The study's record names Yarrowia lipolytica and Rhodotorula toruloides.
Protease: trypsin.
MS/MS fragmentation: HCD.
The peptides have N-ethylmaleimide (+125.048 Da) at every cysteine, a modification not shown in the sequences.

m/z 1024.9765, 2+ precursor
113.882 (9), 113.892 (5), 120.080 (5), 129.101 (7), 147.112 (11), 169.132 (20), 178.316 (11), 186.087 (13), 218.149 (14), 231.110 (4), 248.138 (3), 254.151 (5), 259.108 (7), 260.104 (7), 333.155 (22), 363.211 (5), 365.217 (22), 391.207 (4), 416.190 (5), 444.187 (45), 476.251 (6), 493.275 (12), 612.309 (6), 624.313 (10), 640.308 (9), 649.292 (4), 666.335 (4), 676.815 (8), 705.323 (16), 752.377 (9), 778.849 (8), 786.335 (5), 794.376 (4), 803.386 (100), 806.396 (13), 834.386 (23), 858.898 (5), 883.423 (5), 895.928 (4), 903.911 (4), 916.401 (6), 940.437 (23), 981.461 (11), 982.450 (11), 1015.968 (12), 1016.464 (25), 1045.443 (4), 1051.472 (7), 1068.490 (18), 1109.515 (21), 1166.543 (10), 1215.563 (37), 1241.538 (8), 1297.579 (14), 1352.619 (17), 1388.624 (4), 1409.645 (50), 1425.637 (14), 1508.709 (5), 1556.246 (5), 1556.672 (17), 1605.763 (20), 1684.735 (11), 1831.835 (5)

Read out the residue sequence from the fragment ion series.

Precursor at m/z 1024.9765 and 2+, hence neutral mass 2047.938 Da.

Take water plus a proton (19.018) as the start and read the y series from the C-terminus:
y1 147.112: +128.094 = K
y2 218.149: +71.037 = A
y3 365.217: +147.068 = F
y4 493.275: +128.058 = Q
y5 624.313: +131.038 = M
y6 752.377: +128.064 = Q
y7 883.423: +131.046 = M
y8 940.437: +57.014 = G
y9 1068.490: +128.053 = Q
y10 1215.563: +147.073 = F
y11 1352.619: +137.056 = H
y12 1409.645: +57.026 = G
y13 1508.709: +99.064 = V
y14 1605.763: +97.054 = P
Delta (MH+ - last y): 443.18 = a gap, not read here

b ladder from the N-terminus, baseline proton = 1.007:
b2 259.108: +258.101 = perhaps E + E
b4 444.187: +185.079 = perhaps A + N, or G + Q (order unknown)
b6 640.308: +196.121 = perhaps P + V (order unknown)
b8 834.386: +194.078 = perhaps G + H (order unknown)
b9 981.461: +147.075 = F
b10 1109.515: +128.054 = Q
b11 1166.543: +57.028 = G
b12 1297.579: +131.036 = M
b13 1425.637: +128.058 = Q
b14 1556.672: +131.035 = M
b15 1684.735: +128.063 = Q
Subtract the last b ion from the whole peptide (MH+, less water): 346.20 = a gap, not read here

Sequence with mass gaps: <258.101><185.079>PVGHFQGMQMQFAK.

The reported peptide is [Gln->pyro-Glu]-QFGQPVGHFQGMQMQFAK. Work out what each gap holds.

258.101 = [Gln->pyro-Glu]-QF (calculated 258.100)
185.079 = GQ (calculated 185.080)
Whole peptide: calculated 2047.940 Da, measured 2047.938.

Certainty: 0.99
Interpreted peaks:
m/z 147.112: y1 +K
m/z 218.149: y2 +A
m/z 365.217: y3 +F
m/z 493.275: y4 +Q
m/z 624.313: y5 +M
m/z 752.377: y6 +Q
m/z 883.423: y7 +M
m/z 940.437: y8 +G
m/z 1068.490: y9 +Q
m/z 1215.563: y10 +F
m/z 1352.619: y11 +H
m/z 676.815: y11²⁺
m/z 1409.645: y12 +G
m/z 705.323: y12²⁺
m/z 1508.709: y13 +V
m/z 1605.763: y14 +P
m/z 803.386: y14²⁺
m/z 895.928: y16²⁺ +GQ
m/z 259.108: b2 +[Gln->pyro-Glu]-QF
m/z 444.187: b4 +GQ
m/z 640.308: b6 +PV
m/z 834.386: b8 +GH
m/z 981.461: b9 +F
m/z 1109.515: b10 +Q
m/z 1166.543: b11 +G
m/z 1297.579: b12 +M
m/z 649.292: b12²⁺
m/z 1425.637: b13 +Q
m/z 1556.672: b14 +M
m/z 778.849: b14²⁺
m/z 1684.735: b15 +Q
m/z 916.401: b16²⁺ +F
m/z 129.101: y1-H2O
m/z 476.251: y4-NH3
m/z 1051.472: y9-NH3
m/z 858.898: y15-NH3²⁺
m/z 231.110: a2
m/z 416.190: a4
m/z 612.309: a6
m/z 806.396: a8
m/z 1015.968: precursor-H2O²⁺
m/z 1016.464: precursor-NH3²⁺
m/z 186.087: internal-GQ
m/z 254.151: internal-PVG
m/z 260.104: internal-MQ
m/z 333.155: internal-FGQ
m/z 391.207: internal-PVGH
m/z 666.335: internal-PVGHFQ
m/z 120.080: immonium F